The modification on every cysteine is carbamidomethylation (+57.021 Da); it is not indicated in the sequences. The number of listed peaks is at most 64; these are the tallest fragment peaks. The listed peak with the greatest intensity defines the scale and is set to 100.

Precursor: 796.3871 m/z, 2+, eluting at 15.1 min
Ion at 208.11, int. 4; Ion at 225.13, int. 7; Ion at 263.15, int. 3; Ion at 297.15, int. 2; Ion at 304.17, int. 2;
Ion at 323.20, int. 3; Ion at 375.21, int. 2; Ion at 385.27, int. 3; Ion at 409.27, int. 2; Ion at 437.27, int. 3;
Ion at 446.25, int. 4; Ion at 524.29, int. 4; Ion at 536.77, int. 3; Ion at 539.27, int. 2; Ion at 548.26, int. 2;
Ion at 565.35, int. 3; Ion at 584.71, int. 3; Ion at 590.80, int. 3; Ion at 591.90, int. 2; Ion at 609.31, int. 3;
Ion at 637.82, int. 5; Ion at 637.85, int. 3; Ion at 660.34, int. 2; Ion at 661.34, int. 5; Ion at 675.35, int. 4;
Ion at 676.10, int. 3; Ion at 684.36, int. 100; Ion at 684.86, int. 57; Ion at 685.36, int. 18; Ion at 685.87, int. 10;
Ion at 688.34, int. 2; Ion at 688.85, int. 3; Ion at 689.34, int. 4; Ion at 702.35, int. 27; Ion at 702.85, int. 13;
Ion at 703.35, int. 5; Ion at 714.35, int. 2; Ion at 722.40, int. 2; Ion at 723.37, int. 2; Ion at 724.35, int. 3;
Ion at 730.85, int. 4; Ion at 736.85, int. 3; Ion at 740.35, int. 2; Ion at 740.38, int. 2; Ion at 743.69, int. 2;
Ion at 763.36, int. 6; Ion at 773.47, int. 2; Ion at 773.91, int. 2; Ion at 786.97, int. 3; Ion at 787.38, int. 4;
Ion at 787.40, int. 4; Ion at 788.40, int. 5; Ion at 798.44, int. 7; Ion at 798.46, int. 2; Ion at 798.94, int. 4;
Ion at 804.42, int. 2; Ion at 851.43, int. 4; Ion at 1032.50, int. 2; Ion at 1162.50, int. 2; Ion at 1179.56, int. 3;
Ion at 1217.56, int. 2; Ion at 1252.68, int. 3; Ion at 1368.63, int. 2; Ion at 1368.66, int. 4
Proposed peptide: SHPPEIKDQGGAGEGL - near certain
PTMs: none | Precursor mass error: -2.6 ppm | Taxon: Homo sapiens | Observed mass: 1590.760 Da
Ions assigned:
- 225.13: b_2
- 304.17: b_3-H2O
- 375.21: y_4
- 446.25: y_5
- 548.26: b_5
- 661.34: b_6
- 684.36: y_14++
- 688.34: y_8
- 702.35: b_14++
- 1032.50: b_9
- 1217.56: b_12
- 1252.68: y_13-H2O

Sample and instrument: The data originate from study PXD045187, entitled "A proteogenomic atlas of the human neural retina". The sample is from Homo sapiens. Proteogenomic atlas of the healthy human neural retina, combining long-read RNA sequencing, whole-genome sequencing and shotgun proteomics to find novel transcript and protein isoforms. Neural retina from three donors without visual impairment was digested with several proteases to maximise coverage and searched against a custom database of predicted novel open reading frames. Protease: chymotrypsin. Mass spectrometer: timsTOF Pro 2. MS2 resolution: low (0.5 m/z tolerance).